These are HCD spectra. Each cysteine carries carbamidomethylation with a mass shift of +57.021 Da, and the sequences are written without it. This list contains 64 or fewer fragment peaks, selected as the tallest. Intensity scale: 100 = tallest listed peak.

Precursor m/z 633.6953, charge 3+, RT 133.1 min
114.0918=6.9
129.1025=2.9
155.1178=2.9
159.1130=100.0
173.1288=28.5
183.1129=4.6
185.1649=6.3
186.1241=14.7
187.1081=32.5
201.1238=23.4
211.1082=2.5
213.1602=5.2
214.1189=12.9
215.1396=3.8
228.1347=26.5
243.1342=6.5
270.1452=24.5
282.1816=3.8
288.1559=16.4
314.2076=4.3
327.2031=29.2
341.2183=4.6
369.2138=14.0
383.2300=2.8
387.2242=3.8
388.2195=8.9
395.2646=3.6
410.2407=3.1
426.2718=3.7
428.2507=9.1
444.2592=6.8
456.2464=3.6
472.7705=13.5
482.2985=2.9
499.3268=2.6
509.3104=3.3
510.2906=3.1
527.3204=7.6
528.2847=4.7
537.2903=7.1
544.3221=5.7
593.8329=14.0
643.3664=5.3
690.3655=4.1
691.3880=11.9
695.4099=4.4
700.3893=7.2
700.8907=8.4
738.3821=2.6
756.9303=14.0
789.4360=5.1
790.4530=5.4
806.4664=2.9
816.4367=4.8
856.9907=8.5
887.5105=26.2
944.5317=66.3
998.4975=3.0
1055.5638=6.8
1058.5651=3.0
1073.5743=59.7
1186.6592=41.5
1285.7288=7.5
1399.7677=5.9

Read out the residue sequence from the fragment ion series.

Charge 3+ and m/z 633.6953 put the neutral mass of the precursor at 1898.064 Da.

With water plus a proton (19.018) as the starting point, the y ladder from the C-terminus reads:
y 388.2195: +369.2017 = an unresolved gap
y 544.3221: +156.1026 = R
y 691.3880: +147.0659 = F
y 790.4530: +99.0650 = V
y 887.5105: +97.0575 = P
y 944.5317: +57.0212 = G
y 1073.5743: +129.0426 = E
y 1186.6592: +113.0849 = L/I
y 1285.7288: +99.0696 = V
y 1399.7677: +114.0389 = N
Gap between the last y ion and the whole peptide (MH+): 499.30 = an unresolved gap

b series, N-terminal end first, starting from the mass of a proton (1.007):
b2 187.1081: +186.1008 = a mass that would fit S + V
b3 288.1559: +101.0478 = T
b4 387.2242: +99.0683 = V

b 387.2242 plus y 1399.7677 differs from the neutral mass plus two protons by 113.09 = L/I

Result: {186.1008}TVLNVLEGPVFR{369.2017}, incomplete where a mass is shown. Any L could be I.

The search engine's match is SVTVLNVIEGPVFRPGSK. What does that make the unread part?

186.1008 = SV (calculated 186.100)
369.2017 = PGSK (calculated 369.201)
Total: 1898.063 Da calculated, 1898.064 Da from the precursor.

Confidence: 0.99
Interpreted peaks: y4+ 388.2195, y5+ 544.3221, y6+ 691.3880, y7+ 790.4530, y8+ 887.5105, y8++ 444.2592, y9+ 944.5317, y9++ 472.7705, y10+ 1073.5743, y10++ 537.2903, y11+ 1186.6592, y11++ 593.8329, y12+ 1285.7288, y12++ 643.3664, y13+ 1399.7677, y13++ 700.3893, y14++ 756.9303, y15++ 806.4664, y16++ 856.9907, b2+ 187.1081, b3+ 288.1559, b4+ 387.2242, y1-H2O+ 129.1025, y10-H2O+ 1055.5638, y10-H2O++ 528.2847, b3-H2O+ 270.1452, b4-H2O+ 369.2138, b5-H2O+ 482.2985, b7-H2O+ 695.4099, a2+ 159.1130, int VT-CO 173.1288, int VT-H2O 183.1129, int VL-CO 185.1649, int NV-CO 186.1241, int VT 201.1238, int VL 213.1602, int NV 214.1189, int IE-CO 215.1396, int LN 228.1347, int IE 243.1342, int TVL 314.2076, int VLN 327.2031, int VLNV 426.2718, int TVLN 428.2507, int NVIE 456.2464, y13++ isotope 700.8907